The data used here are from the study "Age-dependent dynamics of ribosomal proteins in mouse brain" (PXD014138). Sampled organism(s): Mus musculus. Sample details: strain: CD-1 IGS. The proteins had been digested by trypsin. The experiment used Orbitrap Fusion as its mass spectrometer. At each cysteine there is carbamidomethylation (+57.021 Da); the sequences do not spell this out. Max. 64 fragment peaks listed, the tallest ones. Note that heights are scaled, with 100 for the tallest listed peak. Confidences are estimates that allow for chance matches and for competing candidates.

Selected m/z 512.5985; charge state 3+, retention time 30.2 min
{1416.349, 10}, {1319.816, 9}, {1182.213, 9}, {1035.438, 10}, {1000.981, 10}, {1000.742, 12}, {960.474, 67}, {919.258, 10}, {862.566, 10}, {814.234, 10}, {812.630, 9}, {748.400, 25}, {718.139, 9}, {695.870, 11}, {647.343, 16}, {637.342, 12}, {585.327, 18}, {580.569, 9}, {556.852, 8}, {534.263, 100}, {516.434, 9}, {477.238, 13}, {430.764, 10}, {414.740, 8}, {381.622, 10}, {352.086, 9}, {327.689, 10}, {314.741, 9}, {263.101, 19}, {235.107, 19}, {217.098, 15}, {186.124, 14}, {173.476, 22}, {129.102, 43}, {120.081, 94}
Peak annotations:
| m/z | ion |
|---|---|
| 534.263 | y5 |
| 120.081 | immonium F |
| 960.474 | y9 |
| 748.400 | y7 |
| 235.107 | a2 |
| 263.101 | b2 |
| 647.343 | y6 |
| 186.124 | int GK |
| 477.238 | y4 |
| 637.342 | y12++ |
Candidate sequences:
1) FDGKKPDTLGSNTR - 0.90
Modifications: none | Elemental formula: C65H106N20O23 | Theoretical neutral mass: 1534.7740 Da | Mass error: -0.2 ppm | Share of listed intensity explained: 56% | Bonds covered: 6 of 13